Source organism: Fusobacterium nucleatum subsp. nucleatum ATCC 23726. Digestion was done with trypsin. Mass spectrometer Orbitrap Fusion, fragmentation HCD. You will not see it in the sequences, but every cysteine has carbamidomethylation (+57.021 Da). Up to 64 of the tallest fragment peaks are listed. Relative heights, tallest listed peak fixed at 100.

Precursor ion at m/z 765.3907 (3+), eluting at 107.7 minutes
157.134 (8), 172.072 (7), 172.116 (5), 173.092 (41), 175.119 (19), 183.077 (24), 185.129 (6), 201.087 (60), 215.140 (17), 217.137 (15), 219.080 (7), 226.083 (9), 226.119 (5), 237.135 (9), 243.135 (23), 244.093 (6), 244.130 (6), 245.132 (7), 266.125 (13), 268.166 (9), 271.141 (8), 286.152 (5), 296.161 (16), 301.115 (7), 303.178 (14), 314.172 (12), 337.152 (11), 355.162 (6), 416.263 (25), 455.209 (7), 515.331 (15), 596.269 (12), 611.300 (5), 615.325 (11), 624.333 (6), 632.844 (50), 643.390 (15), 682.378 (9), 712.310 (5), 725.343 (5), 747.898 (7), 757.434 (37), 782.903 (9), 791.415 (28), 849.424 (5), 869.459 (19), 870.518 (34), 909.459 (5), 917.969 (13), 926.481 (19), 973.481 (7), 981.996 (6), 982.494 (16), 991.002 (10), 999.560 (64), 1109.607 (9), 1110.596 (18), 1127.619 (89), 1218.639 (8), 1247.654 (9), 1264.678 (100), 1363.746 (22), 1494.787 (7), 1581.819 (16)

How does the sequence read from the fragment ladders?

The precursor, m/z 765.3907 with charge state 3+, has neutral mass 2293.150 Da.

y ladder (C-terminus first), start = water + proton (19.018):
y1 175.119: +156.101 = R
y2 303.178: +128.059 = Q
y3 416.263: +113.085 = L/I
y4 515.331: +99.068 = V
y5 643.390: +128.059 = Q
y6 757.434: +114.044 = N
y7 870.518: +113.084 = L/I
y8 999.560: +129.042 = E
y9 1127.619: +128.059 = Q
y10 1264.678: +137.059 = H
y11 1363.746: +99.068 = V
y12 1494.787: +131.041 = M
y13 1581.819: +87.032 = S
Whole peptide (MH+) minus the last y ion: 712.34 = residues left unassigned

Start at 1.007 (a proton) and follow the b series from the N-terminus:
b2 201.087: +200.080 = possibly A + E
b3 314.172: +113.085 = L/I

Between the cleavages of b 314.172 and y 1581.819, by the precursor mass: 399.17 = residues left unassigned

The steps fix [200.080 Da]L[399.17 Da]SMVHQELNQVLQR, where a mass stands for residues that they leave open. L is written for L/I.

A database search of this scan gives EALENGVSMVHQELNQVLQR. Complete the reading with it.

- EA: calculated 200.080, observed 200.080
- ENGV: calculated 399.175, observed 399.17
Whole peptide: calculated 2293.148 Da, measured 2293.150.

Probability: 99%
Identified fragments:
- 175.119: y1
- 303.178: y2
- 416.263: y3
- 515.331: y4
- 643.390: y5
- 757.434: y6
- 870.518: y7
- 999.560: y8
- 1127.619: y9
- 1264.678: y10
- 632.844: y10²⁺
- 1363.746: y11
- 682.378: y11²⁺
- 1494.787: y12
- 747.898: y12²⁺
- 1581.819: y13
- 791.415: y13²⁺
- 869.459: y15²⁺
- 926.481: y16²⁺
- 991.002: y17²⁺
- 201.087: b2
- 314.172: b3
- 286.152: y2-NH3
- 1109.607: y9-H2O
- 1110.596: y9-NH3
- 1247.654: y10-NH3
- 624.333: y10-NH3²⁺
- 782.903: y13-NH3²⁺
- 917.969: y16-NH3²⁺
- 981.996: y17-H2O²⁺
- 982.494: y17-NH3²⁺
- 183.077: b2-H2O
- 296.161: b3-H2O
- 596.269: b6-H2O
- 173.092: a2
- 157.134: int(AL-CO)
- 172.072: int(NG)
- 185.129: int(AL)
- 215.140: int(LE-CO)
- 219.080: int(SM)
- 226.083: int(EN-H2O)
- 226.119: int(GVS-H2O)
- 237.135: int(VH)
- 243.135: int(LE)
- 244.093: int(EN)
- 244.130: int(GVS)
- 266.125: int(HQ)
- 271.141: int(NGV)
- 301.115: int(ENG)
- 455.209: int(SMVH)